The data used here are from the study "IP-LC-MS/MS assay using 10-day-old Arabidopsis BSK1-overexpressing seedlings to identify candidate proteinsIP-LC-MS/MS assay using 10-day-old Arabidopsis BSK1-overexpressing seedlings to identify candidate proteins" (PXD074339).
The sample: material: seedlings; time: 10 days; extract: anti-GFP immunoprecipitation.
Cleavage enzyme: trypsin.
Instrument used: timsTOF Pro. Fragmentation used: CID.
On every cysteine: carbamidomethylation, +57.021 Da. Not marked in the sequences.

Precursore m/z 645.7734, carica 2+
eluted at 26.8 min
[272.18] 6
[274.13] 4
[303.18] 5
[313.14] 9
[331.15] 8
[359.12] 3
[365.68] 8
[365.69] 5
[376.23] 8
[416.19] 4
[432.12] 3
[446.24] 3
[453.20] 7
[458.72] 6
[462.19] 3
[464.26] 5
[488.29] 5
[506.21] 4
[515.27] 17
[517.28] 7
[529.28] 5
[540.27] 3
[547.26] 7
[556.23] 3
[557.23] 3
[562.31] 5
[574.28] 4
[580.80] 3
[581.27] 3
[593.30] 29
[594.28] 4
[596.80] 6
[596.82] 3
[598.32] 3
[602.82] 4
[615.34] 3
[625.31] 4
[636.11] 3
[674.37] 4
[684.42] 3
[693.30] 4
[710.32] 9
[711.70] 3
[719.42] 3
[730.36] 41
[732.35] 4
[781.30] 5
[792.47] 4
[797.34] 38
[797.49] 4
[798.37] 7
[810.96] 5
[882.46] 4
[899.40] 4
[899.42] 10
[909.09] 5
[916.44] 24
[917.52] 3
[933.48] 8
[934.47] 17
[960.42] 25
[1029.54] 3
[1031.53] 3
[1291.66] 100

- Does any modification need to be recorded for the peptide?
  The answer is no.

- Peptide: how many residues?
  The peptide has 10 residues.

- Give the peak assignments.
  303.18 y2 +QR; 547.26 y4 +ED; 710.32 y5 +Y; 797.34 y6 +S; 960.42 y7 +Y; 331.15 b3 +GSW; 693.30 y5-NH3; 313.14 b3-H2O

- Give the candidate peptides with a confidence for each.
  1. GSWYSYEDQR (99%)

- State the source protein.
  DNA repair protein recA homolog 1, chloroplastic (RECA, Q39199), residues 366 to 375 (other genes whose proteins hold it: 2).

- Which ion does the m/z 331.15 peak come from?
  m/z 331.15 is b3: the first 3 residues (GSW), charge 1+.

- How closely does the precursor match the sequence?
  Since the calculated m/z is 645.7729, the error works out to +0.7 ppm.

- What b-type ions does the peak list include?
  b3.